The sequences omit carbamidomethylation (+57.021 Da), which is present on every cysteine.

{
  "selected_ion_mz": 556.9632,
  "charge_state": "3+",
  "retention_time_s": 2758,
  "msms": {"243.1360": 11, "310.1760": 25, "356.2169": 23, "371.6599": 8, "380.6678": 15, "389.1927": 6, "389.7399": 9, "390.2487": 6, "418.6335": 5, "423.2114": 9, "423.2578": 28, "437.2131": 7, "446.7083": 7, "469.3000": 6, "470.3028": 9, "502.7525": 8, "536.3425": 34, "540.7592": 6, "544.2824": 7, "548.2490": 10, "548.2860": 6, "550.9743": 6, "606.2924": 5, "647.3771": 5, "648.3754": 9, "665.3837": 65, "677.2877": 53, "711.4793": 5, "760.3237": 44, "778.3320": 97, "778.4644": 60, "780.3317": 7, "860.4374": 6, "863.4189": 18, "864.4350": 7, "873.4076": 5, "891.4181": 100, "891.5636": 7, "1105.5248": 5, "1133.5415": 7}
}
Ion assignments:
310.1760	y2 +KY
423.2578	y3 +L
536.3425	y4 +L
665.3837	y5 +E
778.4644	y6 +L
389.7399	y6 2+
891.5636	y7 +L
548.2490	b4
677.2877	b5 +E
778.3320	b6 +T
891.4181	b7 +L
502.7525	b8 2+ +L
1133.5415	b9 +E
647.3771	y5-H2O
760.3237	b6-H2O
380.6678	b6-H2O 2+
873.4076	b7-H2O
437.2131	b7-H2O 2+
863.4189	a7
356.2169	int LLE
469.3000	int LLEL
Top hit: DRFEETLLELLKY
P(correct): 0.99
Intensity explained: 83%
Bond coverage: 8 of 12
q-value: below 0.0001
Measured neutral mass: 1667.868 Da
Stretches of unproven order: D1-E4, K12-Y13

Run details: The sample derives from Flavobacterium sp. F52. Experimental condition: strain: DSM2064 (UW101); material: whole cells; medium: minimal A medium with xyloglucan. Proteolysis was carried out with trypsin. Spectrometer: Orbitrap Fusion.